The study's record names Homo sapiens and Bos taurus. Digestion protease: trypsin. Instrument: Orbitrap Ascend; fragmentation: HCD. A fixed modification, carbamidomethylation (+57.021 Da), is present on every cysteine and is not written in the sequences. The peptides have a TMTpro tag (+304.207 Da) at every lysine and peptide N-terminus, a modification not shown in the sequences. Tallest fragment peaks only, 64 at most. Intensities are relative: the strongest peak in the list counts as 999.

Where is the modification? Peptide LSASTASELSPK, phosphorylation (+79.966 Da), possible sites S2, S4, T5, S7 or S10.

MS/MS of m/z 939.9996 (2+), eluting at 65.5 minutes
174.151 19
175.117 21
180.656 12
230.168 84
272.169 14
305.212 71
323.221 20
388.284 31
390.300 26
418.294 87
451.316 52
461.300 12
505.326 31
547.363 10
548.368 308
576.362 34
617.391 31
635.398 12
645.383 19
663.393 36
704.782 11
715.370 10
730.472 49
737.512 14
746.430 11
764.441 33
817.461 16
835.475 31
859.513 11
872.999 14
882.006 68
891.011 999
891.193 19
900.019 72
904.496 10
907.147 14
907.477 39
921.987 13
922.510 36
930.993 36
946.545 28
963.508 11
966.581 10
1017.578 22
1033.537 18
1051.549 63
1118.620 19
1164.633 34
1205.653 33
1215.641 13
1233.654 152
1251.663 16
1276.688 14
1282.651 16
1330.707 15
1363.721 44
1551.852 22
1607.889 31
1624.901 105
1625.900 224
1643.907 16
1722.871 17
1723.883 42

Placement on S10 fits b7 at 922.510, b8 at 1051.549 and b9 at 1164.633; placement on S7 does not. What is seen for b7 at 922.510, b8 at 1051.549 and b9 at 1164.633 fits S10 and does not fit T5. The fragment evidence, b4 at 663.393, b7 at 922.510 and b8 at 1051.549, agrees with S10 but not with S4. The site is S10, that is, LSASTASELS[+79.9663]PK.

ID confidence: 99%
Peaks accounted for: {"precursor-H3PO4++": 891.011, "y2": 548.368, "b10-H3PO4": 1233.654, "b1": 418.294, "whole tag": 305.212, "b8": 1051.549, "y1": 451.316, "y4-H3PO4": 730.472, "y11-H3PO4": 1363.721, "precursor-H2O++": 930.993, "b7": 922.510, "b4": 663.393, "b3": 576.362, "b9": 1164.633, "b5": 764.441, "y9-H3PO4": 1205.653, "b6": 835.475, "y3-H3PO4": 617.391, "b2": 505.326, "y6-H3PO4": 946.545, "a1": 390.300, "y7-H3PO4": 1017.578, "b4-H2O": 645.383, "y8-H3PO4": 1118.620, "b8-H2O": 1033.537, "b6-H2O": 817.461, "b11-H3PO4": 1330.707, "y10-H3PO4": 1276.688, "a4": 635.398, "b5-H2O": 746.430, "y5-H3PO4": 859.513, "b7-H2O": 904.496, "y3": 715.370}